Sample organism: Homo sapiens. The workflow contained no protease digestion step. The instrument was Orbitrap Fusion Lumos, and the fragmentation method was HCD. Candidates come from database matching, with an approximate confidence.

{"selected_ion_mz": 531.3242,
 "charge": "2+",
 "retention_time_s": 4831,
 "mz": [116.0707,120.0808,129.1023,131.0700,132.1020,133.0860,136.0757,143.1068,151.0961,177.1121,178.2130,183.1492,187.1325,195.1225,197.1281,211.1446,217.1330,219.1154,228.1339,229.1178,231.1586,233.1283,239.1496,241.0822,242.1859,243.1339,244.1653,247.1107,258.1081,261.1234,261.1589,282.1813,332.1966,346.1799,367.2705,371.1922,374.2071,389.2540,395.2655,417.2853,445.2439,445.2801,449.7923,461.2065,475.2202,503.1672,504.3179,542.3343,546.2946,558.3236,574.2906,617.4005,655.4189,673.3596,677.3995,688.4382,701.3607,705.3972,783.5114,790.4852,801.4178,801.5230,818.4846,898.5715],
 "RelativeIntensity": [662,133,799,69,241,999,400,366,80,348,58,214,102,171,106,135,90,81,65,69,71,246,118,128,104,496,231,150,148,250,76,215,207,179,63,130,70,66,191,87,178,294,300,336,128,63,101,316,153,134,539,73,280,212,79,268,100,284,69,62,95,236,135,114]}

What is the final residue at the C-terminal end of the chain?
P, proline.

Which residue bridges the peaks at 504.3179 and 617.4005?
With a residue mass of 113.0841, leucine or isoleucine (L/I) matches the gap of 113.0826.

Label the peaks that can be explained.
{"y1": 116.0707, "y2": 244.1653, "y4": 504.3179, "y5": 617.4005, "y6": 688.4382, "y7": 801.5230, "y8": 898.5715, "y8 2+": 449.7923, "b2": 261.1234, "b3": 374.2071, "b4": 445.2439, "b5": 558.3236, "b6": 705.3972, "b7": 818.4846, "a2": 233.1283, "a6": 677.3995, "a7": 790.4852, "internal PIA": 282.1813, "internal AIF": 332.1966, "internal FIK": 389.2540, "internal PIAI": 395.2655, "internal IAIF": 445.2801, "internal PIAIF": 542.3343, "internal PIAIFI": 655.4189, "F immonium": 120.0808, "Y immonium": 136.0757}

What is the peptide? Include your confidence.
YPIAIFIKP
How sure: secure, 99%
Alternatives: nothing close

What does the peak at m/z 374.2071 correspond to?
The ion observed at m/z 374.2071 is b3. It represents the first 3 residues (YPI), charge 1+.

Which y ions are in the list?
y1, y2, y4, y5, y6, y7 and y8.

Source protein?
Disks large homolog 2 (DLG2, Q15700), residues 790 to 798 (not unique: other genes encoding it, 1).